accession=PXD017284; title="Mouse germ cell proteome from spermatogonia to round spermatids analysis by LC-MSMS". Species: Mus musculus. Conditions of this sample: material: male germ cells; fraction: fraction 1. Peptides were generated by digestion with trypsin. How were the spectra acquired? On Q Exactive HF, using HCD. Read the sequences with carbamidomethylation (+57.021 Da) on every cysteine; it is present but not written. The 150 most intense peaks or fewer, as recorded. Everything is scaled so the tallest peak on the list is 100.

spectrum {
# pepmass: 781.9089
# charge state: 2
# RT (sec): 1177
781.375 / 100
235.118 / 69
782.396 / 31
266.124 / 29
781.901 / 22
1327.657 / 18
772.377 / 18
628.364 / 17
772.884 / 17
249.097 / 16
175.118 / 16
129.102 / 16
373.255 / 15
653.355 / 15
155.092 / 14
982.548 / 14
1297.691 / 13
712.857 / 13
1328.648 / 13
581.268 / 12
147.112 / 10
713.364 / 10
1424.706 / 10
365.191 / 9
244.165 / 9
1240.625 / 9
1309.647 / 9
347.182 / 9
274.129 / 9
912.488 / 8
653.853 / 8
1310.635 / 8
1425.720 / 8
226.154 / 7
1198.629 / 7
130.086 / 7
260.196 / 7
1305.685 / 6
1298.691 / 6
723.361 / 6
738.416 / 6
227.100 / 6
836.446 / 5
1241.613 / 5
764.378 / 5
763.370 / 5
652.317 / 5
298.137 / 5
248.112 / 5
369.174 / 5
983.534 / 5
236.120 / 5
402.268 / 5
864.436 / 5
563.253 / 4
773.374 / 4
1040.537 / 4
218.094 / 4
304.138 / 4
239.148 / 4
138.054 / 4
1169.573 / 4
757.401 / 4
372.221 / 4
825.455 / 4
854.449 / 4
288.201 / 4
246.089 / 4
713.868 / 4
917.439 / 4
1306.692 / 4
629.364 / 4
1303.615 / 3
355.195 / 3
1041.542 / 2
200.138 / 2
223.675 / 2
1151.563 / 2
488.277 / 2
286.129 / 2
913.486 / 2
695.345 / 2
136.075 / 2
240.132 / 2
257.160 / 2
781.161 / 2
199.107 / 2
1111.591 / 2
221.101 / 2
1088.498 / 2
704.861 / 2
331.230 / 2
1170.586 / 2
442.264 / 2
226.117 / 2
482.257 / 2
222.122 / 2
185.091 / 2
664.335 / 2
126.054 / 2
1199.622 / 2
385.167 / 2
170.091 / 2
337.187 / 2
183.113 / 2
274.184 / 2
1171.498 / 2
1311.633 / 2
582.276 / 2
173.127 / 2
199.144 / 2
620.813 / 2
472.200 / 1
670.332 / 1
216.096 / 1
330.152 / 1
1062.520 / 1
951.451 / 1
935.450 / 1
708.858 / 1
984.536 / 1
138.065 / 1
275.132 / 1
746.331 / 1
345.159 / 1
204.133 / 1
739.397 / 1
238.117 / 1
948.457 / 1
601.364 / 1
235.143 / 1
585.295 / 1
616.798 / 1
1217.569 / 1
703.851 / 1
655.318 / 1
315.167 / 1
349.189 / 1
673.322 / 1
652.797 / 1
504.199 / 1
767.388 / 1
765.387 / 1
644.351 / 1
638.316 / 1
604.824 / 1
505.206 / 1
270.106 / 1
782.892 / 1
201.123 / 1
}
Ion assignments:
147.112  y1 +K
260.196  y2 +I
331.230  y3 +A
402.268  y4 +A
628.364  y6 +PE
757.401  y7 +E
982.548  y9 +PK
1111.591  y10 +E
1198.629  y11 +S
1297.691  y12 +V
266.124  b2 +HQ
365.191  b3 +V
581.268  b5 +SE
935.450  b8 +PKE
616.798  b11^2 +PEA
1303.615  b12 +A
652.317  b12^2
708.858  b13^2 +I
129.102  y1-H2O
130.086  y1-NH3
739.397  y7-H2O
704.861  y13-NH3^2
248.112  b2-H2O
249.097  b2-NH3
347.182  b3-H2O
563.253  b5-H2O
917.439  b8-H2O
298.137  int(PEA)
315.167  int(QVS)
337.187  int(EPK-H2O)
355.195  int(EPK)
369.174  int(PEAA)
482.257  int(PEAAI)
582.276  b5 13C
629.364  y6 13C
1298.691  y12 13C
Rank 1: HQVSEPKEPEAAIK (confidence 0.99)
Theoretical neutral mass: 1561.8100 Da; Mass error: -4.3 ppm; Explained intensity: 26%; Bond coverage: 10 of 13; Species: Mus musculus
Apparently also in the isolation window: HPSAEQSSHIDVVR, 2+, precursor 781.39. Ions: y1 175.118, b2 235.118, y2 274.184, y3 373.255, y4 488.277, y5 601.364, y7 825.455, y8 912.488, y9 1040.537, y11 1240.625, y12 1327.657, y13 1424.706